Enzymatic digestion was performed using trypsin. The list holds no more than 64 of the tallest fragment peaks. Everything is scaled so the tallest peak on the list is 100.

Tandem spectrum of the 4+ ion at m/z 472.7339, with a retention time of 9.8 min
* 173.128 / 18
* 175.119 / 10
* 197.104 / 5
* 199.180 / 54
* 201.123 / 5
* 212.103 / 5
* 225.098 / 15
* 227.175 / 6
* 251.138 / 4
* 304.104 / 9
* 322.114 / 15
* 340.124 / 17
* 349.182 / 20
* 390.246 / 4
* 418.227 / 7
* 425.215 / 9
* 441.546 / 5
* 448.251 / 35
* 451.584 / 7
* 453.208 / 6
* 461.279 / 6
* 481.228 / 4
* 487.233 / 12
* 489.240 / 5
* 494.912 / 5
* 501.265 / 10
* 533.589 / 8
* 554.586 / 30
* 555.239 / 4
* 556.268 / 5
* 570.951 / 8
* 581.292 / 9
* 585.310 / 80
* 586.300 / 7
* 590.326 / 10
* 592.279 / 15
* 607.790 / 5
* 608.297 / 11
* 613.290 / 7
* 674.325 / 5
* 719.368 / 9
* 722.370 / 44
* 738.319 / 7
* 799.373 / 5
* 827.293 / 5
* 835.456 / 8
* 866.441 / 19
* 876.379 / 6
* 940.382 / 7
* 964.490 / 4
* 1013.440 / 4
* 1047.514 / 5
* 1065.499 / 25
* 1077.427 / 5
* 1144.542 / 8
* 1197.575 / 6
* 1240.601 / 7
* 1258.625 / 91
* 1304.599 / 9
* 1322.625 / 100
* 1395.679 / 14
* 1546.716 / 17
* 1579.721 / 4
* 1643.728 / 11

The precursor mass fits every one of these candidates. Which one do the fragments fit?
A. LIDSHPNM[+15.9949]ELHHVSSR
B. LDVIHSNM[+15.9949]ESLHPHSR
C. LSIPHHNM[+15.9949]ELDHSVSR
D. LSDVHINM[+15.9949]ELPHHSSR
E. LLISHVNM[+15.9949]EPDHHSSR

A

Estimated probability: 0.99
Labelled peaks: 175.119: y1, 197.104: int. SH-CO, 199.180: a2, 212.103: int. PN, 225.098: int. SH, 227.175: b2, 322.114: int. DSH-H2O, 340.124: int. DSH, 349.182: y3, 418.227: y7^2, 441.546: y11^3, 448.251: y4, 453.208: int. IDSH, 487.233: y12^3, 554.586: y14^3, 556.268: y9^2, 581.292: y10-CH4SO^2, 585.310: y5, 592.279: y15^3, 613.290: y10^2, 722.370: y6, 738.319: int. PNM[+15.9949]ELH, 835.456: y7, 964.490: y8, 1258.625: y11-CH4SO, 1322.625: y11, 1395.679: y12-CH4SO, 1546.716: y13, 1643.728: y14-H2O